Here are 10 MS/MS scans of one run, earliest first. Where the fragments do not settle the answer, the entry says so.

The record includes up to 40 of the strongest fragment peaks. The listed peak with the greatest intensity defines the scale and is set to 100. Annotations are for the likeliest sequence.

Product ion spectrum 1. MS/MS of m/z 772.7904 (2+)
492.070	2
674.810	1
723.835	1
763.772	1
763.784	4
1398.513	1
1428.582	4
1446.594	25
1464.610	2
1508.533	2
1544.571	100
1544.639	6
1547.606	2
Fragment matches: nothing assigned
Best match: no peptide assigned

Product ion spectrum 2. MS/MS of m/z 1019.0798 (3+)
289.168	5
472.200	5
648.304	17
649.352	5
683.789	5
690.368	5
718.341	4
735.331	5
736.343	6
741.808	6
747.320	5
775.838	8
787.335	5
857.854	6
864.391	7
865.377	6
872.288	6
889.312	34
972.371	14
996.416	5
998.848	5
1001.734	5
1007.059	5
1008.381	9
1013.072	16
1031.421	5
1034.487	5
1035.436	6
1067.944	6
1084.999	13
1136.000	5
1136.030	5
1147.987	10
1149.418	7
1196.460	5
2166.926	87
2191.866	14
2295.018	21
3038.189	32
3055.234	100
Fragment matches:
648.304: y7
735.331: y8
747.320: y14++
775.838: y15++
864.391: y9
872.288: b7-NH3
889.312: b7
1013.072: prec-H2O+++
1035.436: y19++
1147.987: y21++
1149.418: b9
2166.926: y20
2191.866: b18
2295.018: y21
3055.234: prec
Best match: QSSY(+79.97)SQQPYNNQGQQQNMESSGSQGGR, probability 0.80

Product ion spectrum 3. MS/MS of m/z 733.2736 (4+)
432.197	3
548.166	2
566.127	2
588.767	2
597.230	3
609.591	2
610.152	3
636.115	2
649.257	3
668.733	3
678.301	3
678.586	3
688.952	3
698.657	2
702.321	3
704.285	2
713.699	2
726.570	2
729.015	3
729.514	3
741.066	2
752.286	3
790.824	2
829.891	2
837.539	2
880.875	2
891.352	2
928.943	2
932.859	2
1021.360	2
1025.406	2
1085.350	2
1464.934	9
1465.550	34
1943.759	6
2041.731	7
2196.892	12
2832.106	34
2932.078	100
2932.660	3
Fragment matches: nothing assigned
Best match: unassigned

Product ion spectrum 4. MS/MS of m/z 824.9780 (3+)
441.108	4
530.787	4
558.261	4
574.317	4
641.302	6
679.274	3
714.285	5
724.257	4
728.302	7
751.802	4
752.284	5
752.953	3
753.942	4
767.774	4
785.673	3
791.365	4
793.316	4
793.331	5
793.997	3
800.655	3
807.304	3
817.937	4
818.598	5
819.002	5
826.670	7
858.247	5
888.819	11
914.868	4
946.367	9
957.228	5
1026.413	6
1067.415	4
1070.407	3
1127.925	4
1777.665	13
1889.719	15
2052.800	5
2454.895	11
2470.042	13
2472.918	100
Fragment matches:
679.274: b6-H2O
724.257: y14++
752.284: y21+++
767.774: y15++
793.316: b7-H2O
888.819: y17++
1026.413: b9
1070.407: y20++
1127.925: y21++
1889.719: y18
2052.800: y19
2472.918: prec
Best match: SMDSYLNQSY(+79.97)GM(+15.99)DNHSGGGGGSR, probability 0.70; alternatively SMDSYLNQSYGM(+15.99)DNHS(+79.97)GGGGGSR, probability 0.10; alternatively SMDSYLNQSYGM(+15.99)DNHSGGGGGS(+79.97)R, probability 0.10

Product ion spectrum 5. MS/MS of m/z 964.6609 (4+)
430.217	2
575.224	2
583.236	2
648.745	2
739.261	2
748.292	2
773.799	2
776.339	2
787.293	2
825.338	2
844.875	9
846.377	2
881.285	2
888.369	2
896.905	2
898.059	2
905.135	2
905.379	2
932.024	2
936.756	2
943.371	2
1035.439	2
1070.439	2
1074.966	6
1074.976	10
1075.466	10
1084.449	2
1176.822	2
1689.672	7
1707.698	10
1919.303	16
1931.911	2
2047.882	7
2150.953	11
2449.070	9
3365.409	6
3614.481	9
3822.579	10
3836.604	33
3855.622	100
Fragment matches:
844.875: y15++
898.059: y24+++
1074.966: y19++
1075.466: y19++ M+1
1689.672: b14-H2O
1707.698: b14
2047.882: y18
2449.070: y22
3365.409: b29
3614.481: y31
3855.622: prec
Best match: QISY(+79.97)NYSDLDQSNVTEETPEGEEHHPVADTENK, probability 0.30; alternatively QISYNY(+79.97)SDLDQSNVTEETPEGEEHHPVADTENK, probability 0.25

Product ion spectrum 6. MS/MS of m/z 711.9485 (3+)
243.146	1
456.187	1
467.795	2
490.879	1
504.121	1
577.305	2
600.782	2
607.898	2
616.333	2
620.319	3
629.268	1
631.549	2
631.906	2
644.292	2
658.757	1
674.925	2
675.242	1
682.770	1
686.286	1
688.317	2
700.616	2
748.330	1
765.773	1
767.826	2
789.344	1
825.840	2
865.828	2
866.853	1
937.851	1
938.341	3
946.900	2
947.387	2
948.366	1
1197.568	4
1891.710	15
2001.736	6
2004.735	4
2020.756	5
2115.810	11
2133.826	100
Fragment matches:
577.305: y5
629.268: y10++
686.286: y11++
767.826: y12++
937.851: y14-NH3++
1891.710: y14
2020.756: y15
2133.826: prec
Best match: LEY(+79.97)NYNSHNVY(+79.97)IMADK, probability 0.80; alternatively LEYNY(+79.97)NSHNVY(+79.97)IMADK, probability 0.05

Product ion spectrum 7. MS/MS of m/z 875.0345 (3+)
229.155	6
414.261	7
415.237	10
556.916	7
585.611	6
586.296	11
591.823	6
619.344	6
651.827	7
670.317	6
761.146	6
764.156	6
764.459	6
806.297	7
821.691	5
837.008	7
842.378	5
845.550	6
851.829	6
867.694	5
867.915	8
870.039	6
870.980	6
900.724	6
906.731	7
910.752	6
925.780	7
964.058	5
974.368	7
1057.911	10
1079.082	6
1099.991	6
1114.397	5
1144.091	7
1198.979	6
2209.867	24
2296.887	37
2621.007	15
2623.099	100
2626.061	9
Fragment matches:
586.296: y6
842.378: prec-H3PO4+++
2296.887: y19
2623.099: prec
Best match: NLVS(+79.97)PAY(+79.97)C(+57.02)TQESREEIPGGEAR, probability 0.30; alternatively NLVSPAY(+79.97)C(+57.02)TQES(+79.97)REEIPGGEAR, probability 0.10; alternatively NLVS(+79.97)PAYC(+57.02)TQES(+79.97)REEIPGGEAR, probability 0.10

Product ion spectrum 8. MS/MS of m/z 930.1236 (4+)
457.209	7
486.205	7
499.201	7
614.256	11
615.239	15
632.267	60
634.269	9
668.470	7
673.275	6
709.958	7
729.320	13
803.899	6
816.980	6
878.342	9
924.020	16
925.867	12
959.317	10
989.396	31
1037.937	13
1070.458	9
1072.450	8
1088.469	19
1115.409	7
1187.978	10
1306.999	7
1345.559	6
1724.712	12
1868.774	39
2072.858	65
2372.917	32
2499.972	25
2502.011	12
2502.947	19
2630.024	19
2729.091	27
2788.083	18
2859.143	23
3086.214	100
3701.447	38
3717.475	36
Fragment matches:
457.209: int PMEV
486.205: int QPME
614.256: b7-H2O
615.239: b7-NH3
632.267: b7
729.320: b8
925.867: prec-NH3++++
989.396: b10
1070.458: b11-H2O
1088.469: b11
1306.999: y24-NH3++
1345.559: b13
1724.712: y16
1868.774: y18
2072.858: y20
2372.917: y22
2630.024: y24
2729.091: y25
3086.214: y28
3717.475: prec
Best match: QGSGSSQPMEVQEGY(+79.97)GFGSGDDPY(+79.97)SSAEPHVSGVK, probability 0.60

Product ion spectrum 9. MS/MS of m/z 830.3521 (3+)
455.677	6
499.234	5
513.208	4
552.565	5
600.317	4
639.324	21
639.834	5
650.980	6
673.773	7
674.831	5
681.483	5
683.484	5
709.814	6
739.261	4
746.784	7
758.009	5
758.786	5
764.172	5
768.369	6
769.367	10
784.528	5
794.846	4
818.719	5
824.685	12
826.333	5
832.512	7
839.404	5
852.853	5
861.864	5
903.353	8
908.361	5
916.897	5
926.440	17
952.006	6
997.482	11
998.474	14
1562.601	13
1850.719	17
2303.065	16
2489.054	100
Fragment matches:
499.234: y9++
639.324: y5
746.784: b14++
768.369: y6
824.685: prec-NH3+++
839.404: y7
926.440: y8
997.482: y9
1850.719: b18
2489.054: prec
Best match: TATC(+57.02)HSSSS(+79.97)PPIDAASAEPYGFR, probability 0.30; alternatively TATC(+57.02)HSSS(+79.97)SPPIDAASAEPYGFR, probability 0.10; alternatively TATC(+57.02)HS(+79.97)SSSPPIDAASAEPYGFR, probability 0.05; alternatively T(+79.97)ATC(+57.02)HSSSSPPIDAASAEPYGFR, probability 0.05

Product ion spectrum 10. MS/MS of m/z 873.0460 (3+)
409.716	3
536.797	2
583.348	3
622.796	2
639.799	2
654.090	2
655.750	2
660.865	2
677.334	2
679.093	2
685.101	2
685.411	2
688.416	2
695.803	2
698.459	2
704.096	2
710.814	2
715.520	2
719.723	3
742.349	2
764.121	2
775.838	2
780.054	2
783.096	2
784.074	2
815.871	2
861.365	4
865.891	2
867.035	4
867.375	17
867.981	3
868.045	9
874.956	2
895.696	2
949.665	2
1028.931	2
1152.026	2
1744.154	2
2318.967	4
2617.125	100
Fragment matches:
867.035: prec-H2O+++
867.375: prec-NH3+++
1028.931: y17++
2318.967: y19
2617.125: prec
Best match: QAVDFLSNEGHIY(+79.97)STVDDDHFK, probability 0.35; alternatively QAVDFLSNEGHIYS(+79.97)TVDDDHFK, probability 0.10; alternatively QAVDFLSNEGHIYST(+79.97)VDDDHFK, probability 0.05; alternatively QAVDFLS(+79.97)NEGHIYSTVDDDHFK, probability 0.05

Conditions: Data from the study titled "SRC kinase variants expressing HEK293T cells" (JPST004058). Organism: Homo sapiens. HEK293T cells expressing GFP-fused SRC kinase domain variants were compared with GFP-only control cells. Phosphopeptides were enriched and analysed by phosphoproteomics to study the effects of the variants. The sample: strain: HEK293T; material: cell lysate; extract: TiO2 phosphopeptide enrichment. Protease for the digest: trypsin.